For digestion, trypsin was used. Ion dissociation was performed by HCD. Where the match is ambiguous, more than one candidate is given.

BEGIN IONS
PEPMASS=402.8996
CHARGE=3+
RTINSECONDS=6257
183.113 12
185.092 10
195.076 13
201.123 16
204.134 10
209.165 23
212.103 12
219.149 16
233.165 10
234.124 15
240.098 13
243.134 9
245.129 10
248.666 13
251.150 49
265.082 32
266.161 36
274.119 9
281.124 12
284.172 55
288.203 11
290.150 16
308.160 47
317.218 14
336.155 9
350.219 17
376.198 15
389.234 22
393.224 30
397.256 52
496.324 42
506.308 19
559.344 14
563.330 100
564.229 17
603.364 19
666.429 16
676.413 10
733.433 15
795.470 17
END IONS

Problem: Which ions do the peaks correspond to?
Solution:
195.076,b2-NH3
212.103,b2
248.666,y4²⁺
266.161,y2-H2O
281.124,b3-H2O
284.172,y2
350.219,VLH internal
389.234,y7-H2O²⁺
397.256,y3
496.324,y4
666.429,y6
795.470,y7

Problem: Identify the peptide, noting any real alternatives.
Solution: NPSIEGLVLHK
Assignment confidence: 99%

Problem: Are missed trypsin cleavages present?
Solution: There are none.

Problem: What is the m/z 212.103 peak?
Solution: m/z 212.103 is labelled b2, which refers to the first 2 residues (NP), charge 1+.

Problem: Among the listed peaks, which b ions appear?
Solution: b2.

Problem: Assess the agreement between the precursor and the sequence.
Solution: The calculated m/z is 402.8996, so the error is +0.1 ppm.